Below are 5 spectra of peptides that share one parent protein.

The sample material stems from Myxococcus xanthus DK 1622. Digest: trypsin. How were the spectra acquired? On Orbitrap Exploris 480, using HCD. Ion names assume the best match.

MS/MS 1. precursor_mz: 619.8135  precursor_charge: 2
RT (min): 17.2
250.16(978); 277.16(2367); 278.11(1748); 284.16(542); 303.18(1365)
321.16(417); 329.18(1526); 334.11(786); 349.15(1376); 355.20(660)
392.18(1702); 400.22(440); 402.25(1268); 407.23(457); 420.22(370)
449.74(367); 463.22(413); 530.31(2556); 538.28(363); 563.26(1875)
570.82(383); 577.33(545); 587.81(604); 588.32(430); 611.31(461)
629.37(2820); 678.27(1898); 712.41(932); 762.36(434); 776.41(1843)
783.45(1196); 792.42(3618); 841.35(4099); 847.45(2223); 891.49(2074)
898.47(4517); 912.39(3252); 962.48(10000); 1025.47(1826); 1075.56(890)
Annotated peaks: 303.18 = y2, 402.25 = y3, 530.31 = y4, 629.37 = y5, 776.41 = y6, 847.45 = y7, 962.48 = y8, 1075.56 = y9, 538.28 = y9++, 277.16 = b2, 392.18 = b3, 463.22 = b4, 712.41 = y6-CH4SO, 783.45 = y7-CH4SO, 898.47 = y8-CH4SO, 587.81 = precursor-CH4SO++, 334.11 = int DAM(+15.99)
Proposed sequence: YLDAM(+15.99)VQVQR (secure, 99%)

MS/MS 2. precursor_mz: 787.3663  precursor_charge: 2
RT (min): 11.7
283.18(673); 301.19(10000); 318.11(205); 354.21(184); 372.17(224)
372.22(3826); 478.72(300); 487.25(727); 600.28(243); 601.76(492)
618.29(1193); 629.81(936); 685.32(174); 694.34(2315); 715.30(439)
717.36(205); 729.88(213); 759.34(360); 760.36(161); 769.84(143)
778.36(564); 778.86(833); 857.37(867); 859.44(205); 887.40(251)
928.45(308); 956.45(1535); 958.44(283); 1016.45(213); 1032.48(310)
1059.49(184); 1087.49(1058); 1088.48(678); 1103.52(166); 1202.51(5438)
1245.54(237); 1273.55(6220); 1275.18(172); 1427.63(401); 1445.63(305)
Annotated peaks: 301.19 = y3, 372.22 = y4, 487.25 = y5, 618.29 = y6, 717.36 = y7, 859.44 = y9, 629.81 = y12++, 694.34 = y13++, 600.28 = b5, 715.30 = b6, 857.37 = b8, 956.45 = b9, 478.72 = b9++, 1087.49 = b10, 1202.51 = b11, 601.76 = b11++, 1273.55 = b12, 1427.63 = b14, 283.18 = y3-H2O, 354.21 = y4-H2O, 685.32 = y13-H2O++, 928.45 = a9, 1059.49 = a10, 778.36 = precursor-H2O++, 778.86 = precursor-NH3++, 318.11 = int MDA
Proposed sequence: ADEQRDAAVMDAPGK (secure, 99%)

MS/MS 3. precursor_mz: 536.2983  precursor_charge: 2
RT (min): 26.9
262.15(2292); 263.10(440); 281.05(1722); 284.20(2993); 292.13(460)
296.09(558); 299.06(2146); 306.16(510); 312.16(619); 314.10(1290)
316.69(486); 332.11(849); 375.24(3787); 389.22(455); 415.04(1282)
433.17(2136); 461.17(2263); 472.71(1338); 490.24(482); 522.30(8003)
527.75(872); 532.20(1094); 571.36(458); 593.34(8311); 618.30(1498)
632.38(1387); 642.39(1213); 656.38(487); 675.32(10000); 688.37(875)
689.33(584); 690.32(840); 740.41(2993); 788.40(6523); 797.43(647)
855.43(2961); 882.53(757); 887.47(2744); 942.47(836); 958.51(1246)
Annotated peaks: 490.24 = y3, 618.30 = y5, 675.32 = y6, 788.40 = y7, 887.47 = y8, 958.51 = y9, 284.20 = b3
Proposed sequence: LAVLGGAWER (secure, 99%)
Probable co-eluting peptide: ESDFAFLSR (2+), giving 262.15 = y2, 332.11 = b3, 375.24 = y3, 522.30 = y4, 593.34 = y5, 740.41 = y6, 855.43 = y7, 942.47 = y8

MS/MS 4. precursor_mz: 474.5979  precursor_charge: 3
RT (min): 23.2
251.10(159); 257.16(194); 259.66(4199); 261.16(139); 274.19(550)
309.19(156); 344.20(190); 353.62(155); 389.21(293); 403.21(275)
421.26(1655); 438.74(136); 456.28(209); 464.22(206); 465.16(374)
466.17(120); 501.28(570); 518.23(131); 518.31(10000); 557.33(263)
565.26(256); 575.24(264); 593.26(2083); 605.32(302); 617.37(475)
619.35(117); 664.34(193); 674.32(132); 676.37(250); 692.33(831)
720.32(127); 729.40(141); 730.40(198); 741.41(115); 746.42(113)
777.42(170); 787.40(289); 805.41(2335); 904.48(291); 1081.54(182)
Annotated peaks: 274.19 = y2, 421.26 = y3, 518.31 = y4, 259.66 = y4++, 617.37 = y5, 309.19 = y5++, 746.42 = y6, 1081.54 = y9, 605.32 = y10++, 456.28 = b4, 619.35 = b5, 676.37 = b6, 805.41 = b7, 403.21 = b7++, 904.48 = b8, 257.16 = y2-NH3, 501.28 = y4-NH3, 729.40 = y6-NH3, 787.40 = b7-H2O, 777.42 = a7, 344.20 = int VPF, 464.22 = int KDYG
Proposed sequence: LVKDYGEVPFVR (secure, 99%)

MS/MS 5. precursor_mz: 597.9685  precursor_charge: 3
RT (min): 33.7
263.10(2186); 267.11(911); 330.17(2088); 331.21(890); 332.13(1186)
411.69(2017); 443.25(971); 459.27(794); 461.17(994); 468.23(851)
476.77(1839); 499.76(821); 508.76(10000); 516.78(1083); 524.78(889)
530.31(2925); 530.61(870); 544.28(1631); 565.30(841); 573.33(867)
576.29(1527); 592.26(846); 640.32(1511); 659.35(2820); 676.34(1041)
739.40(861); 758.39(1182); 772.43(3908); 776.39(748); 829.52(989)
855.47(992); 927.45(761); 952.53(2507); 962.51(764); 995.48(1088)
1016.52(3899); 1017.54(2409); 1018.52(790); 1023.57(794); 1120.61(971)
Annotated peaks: 331.21 = y3, 459.27 = y4, 530.31 = y5, 659.35 = y6, 772.43 = y7, 1016.52 = y9, 508.76 = y9++, 544.28 = y10++, 263.10 = b2, 592.26 = b5, 776.39 = b7, 855.47 = y8-CH4SO, 952.53 = y9-CH4SO, 476.77 = y9-CH4SO++, 499.76 = y9-H2O++, 1023.57 = y10-CH4SO, 332.13 = b3-H2O, 461.17 = b4-H2O, 330.17 = int SEL, 443.25 = int SELL
Proposed sequence: DFSELLAPM(+15.99)LEAQGVR (secure, 99%)

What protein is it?
histidine kinase (MXAN_0612, Q1DEP3).

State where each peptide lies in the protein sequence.
ADEQRDAAVMDAPGK (2-16), LAVLGGAWER (69-78), YLDAMVQVQR (171-180), DFSELLAPMLEAQGVR (272-287), LVKDYGEVPFVR (588-599).

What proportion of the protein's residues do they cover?
The sequence coverage is 63 of 723 residues, equal to 9%.